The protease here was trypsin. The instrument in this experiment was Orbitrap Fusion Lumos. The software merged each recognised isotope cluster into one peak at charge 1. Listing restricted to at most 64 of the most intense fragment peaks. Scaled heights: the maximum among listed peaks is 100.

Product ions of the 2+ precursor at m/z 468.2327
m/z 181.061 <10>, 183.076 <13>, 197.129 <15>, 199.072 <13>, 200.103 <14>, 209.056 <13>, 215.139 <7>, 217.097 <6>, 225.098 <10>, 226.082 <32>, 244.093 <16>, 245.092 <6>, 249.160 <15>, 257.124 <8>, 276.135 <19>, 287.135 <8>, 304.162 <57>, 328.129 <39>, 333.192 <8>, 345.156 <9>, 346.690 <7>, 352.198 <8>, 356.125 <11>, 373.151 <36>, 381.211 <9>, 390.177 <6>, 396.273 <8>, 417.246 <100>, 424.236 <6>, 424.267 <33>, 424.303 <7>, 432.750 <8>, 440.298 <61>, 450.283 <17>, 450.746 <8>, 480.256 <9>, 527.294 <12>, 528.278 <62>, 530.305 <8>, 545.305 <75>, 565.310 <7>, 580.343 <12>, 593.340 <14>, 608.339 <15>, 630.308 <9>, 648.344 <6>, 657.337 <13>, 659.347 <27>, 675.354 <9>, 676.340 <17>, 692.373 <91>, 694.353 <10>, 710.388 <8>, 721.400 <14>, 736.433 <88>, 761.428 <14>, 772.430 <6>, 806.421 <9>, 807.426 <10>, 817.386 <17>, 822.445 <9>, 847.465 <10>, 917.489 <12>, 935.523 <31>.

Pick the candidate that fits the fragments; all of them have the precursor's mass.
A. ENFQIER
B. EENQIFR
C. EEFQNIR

A fits best.

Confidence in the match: high, 99%
Identified fragments: 226.082 = b2-H2O, 244.093 = b2, 245.092 = b2+i, 276.135 = internal FQ, 287.135 = y2-NH3, 304.162 = y2, 346.690 = y5²⁺, 373.151 = b3-H2O, 390.177 = internal NFQ, 417.246 = y3, 527.294 = y4-H2O, 528.278 = y4-NH3, 545.305 = y4, 692.373 = y5, 806.421 = y6